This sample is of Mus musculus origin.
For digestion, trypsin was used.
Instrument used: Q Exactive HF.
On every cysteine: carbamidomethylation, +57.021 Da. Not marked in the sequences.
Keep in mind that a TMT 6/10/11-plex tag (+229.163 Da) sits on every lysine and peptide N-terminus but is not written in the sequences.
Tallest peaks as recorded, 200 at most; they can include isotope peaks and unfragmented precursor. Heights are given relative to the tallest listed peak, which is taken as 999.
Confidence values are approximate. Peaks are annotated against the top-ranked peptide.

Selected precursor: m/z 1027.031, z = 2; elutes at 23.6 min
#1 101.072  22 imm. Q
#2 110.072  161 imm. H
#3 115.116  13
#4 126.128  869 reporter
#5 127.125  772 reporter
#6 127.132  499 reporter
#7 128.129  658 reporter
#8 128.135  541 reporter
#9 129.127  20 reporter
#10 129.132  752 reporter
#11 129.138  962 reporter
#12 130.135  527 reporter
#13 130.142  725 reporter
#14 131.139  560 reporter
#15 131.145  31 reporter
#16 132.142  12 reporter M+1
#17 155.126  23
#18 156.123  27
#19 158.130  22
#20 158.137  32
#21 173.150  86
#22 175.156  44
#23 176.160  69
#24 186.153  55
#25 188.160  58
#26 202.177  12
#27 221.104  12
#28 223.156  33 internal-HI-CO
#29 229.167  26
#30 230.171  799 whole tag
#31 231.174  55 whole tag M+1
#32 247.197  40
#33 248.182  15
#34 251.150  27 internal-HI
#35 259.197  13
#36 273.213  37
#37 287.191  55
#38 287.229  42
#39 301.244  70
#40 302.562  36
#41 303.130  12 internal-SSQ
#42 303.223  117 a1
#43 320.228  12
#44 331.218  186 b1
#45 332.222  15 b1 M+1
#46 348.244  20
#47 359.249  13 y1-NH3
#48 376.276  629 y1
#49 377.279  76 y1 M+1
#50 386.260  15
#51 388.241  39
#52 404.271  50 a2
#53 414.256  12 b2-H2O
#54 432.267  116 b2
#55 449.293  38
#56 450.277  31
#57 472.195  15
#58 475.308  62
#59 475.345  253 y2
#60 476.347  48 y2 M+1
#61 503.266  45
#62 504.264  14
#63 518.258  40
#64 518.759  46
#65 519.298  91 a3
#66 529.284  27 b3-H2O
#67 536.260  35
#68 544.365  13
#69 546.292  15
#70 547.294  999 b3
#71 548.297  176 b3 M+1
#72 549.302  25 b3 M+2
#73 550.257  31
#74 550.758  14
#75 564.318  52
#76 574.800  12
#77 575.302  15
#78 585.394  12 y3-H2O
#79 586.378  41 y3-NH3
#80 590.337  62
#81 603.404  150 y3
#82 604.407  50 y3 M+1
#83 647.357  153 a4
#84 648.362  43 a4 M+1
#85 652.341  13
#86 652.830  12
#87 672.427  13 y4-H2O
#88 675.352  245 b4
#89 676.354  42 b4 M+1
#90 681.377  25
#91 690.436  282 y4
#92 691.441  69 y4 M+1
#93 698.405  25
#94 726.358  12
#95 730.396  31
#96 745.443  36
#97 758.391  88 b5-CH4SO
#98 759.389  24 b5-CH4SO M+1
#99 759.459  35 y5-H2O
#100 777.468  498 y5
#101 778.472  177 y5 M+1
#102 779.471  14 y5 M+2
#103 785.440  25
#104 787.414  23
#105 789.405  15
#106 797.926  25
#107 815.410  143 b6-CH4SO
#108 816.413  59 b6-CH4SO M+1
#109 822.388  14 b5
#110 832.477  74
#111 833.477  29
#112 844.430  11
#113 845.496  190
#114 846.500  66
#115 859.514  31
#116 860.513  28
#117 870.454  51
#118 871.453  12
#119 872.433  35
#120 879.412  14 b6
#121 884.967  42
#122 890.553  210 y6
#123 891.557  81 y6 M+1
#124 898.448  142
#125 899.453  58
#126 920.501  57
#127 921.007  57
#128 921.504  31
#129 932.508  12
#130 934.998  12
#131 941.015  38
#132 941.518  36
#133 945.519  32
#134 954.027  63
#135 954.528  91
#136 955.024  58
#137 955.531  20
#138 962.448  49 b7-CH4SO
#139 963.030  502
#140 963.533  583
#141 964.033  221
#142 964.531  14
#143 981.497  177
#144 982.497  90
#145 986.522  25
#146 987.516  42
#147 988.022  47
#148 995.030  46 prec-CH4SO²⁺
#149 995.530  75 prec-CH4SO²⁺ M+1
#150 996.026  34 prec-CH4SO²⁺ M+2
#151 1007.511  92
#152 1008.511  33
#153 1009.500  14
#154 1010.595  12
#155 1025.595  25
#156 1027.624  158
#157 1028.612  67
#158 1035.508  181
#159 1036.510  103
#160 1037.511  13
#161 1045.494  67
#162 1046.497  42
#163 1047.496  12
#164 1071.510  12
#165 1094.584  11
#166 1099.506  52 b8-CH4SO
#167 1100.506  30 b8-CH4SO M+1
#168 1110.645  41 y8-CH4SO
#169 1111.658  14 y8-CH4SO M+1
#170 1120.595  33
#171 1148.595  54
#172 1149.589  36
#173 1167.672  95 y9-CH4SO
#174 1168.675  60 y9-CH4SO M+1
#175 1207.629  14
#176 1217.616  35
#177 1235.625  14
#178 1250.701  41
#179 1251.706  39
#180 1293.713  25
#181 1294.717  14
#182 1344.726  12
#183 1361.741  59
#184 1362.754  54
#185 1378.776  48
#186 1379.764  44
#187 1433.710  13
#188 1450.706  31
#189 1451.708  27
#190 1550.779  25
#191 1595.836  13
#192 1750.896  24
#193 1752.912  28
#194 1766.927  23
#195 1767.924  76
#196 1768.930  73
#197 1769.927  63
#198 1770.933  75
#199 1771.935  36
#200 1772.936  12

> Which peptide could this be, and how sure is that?
TTDQM(ox)GM(ox)HISSQVK (confidence 0.99)

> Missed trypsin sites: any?
None.